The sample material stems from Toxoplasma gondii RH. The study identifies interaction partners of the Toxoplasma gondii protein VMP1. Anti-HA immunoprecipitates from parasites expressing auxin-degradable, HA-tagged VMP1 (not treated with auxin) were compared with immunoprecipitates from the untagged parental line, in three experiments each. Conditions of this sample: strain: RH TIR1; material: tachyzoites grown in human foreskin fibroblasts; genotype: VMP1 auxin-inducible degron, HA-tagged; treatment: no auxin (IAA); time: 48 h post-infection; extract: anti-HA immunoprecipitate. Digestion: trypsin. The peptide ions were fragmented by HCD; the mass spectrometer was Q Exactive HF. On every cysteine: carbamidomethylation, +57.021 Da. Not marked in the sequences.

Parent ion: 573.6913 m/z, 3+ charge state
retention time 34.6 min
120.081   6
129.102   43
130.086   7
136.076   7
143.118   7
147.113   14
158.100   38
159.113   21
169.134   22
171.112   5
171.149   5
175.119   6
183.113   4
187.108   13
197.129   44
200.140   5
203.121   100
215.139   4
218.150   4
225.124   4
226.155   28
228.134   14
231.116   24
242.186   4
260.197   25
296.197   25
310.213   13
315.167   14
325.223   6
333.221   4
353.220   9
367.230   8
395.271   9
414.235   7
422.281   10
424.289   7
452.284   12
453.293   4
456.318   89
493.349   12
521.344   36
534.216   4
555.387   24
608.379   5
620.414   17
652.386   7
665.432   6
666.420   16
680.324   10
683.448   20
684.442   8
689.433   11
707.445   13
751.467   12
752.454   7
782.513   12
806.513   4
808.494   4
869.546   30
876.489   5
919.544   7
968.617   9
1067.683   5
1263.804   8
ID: MVPKPVVVSVQVPVLK 99%
Molecular formula: C81H143N19O19S
Monoisotopic mass: 1718.0528 Da
Precursor error: -0.4 ppm
Bond coverage: 11 of 15
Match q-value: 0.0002
From protein: Alveolin domain containing intermediate filament IMC1 (BN1205_024030, A0A0F7V263)
Residues: 345-360
Precursor neutral mass: 1718.052 Da
Specificity: one end was not made by the enzyme
Stretches of unproven order: M1-V2, P3-K4, P5-V6, P13-V14
Fragment ions:
ion	m/z
a2+	203.121
y4+	456.318
VP internal	197.129
y1-H2O+	129.102
PKPVV internal	521.344
y8+	869.546
PK internal	226.155
y2+	260.197
PVV internal	296.197
y5+	555.387
b2+	231.116
VP-CO internal	169.134
VS-CO internal	159.113
y6+	683.448
PKPVVV internal	620.414
y6-NH3+	666.420
SVQ internal	315.167
VQ internal	228.134
y1+	147.113
VS internal	187.108
PVL internal	310.213
y7+	782.513
y9+	968.617
y12+	1263.804
b9-H2O+	919.544
y1-NH3+	130.086
b6+	652.386
KPVV internal	424.289
VSVQ internal	414.235
VPK internal	325.223
VQ-CO internal	200.140
y10+	1067.683
y2-H2O+	242.186